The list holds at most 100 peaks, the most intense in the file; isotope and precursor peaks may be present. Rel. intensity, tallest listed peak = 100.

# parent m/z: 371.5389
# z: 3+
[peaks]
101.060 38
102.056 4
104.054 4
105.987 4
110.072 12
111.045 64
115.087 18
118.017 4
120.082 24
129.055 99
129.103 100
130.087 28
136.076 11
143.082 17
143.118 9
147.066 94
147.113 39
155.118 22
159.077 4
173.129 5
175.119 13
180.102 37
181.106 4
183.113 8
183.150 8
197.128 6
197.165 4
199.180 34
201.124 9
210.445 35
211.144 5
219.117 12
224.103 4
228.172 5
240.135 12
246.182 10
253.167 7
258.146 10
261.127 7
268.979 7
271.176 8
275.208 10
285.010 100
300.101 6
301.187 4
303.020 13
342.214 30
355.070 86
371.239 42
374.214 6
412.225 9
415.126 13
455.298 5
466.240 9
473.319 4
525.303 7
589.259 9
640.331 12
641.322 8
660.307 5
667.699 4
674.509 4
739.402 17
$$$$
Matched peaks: 147.11 y1 | 275.21 y2 | 525.30 y4 | 640.33 y5 | 739.40 y6 | 374.21 b3 | 129.10 y1-18 | 130.09 y1-17 | 199.18 a2 | 104.05 Imm-M | 136.08 Imm-Y
First choice: IIM[Oxidation]VDSYKK 0.85 or LIM[Oxidation]VDSYKK 0.05
The I/L forms fit the peaks equally well.
Precursor mass error: +0.1 ppm
From protein: Surfactin synthase subunit 3 (srfAC, Q08787)
Protein positions: 1143-1151
Organism: Bacillus subtilis
Neutral mass: 1111.595 Da

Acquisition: In terms of species, the sample is from Bacillus subtilis subsp. subtilis str. 168. Experimental condition: strain: 168. Enzymatic digestion was performed using trypsin. Data were collected on Q Exactive.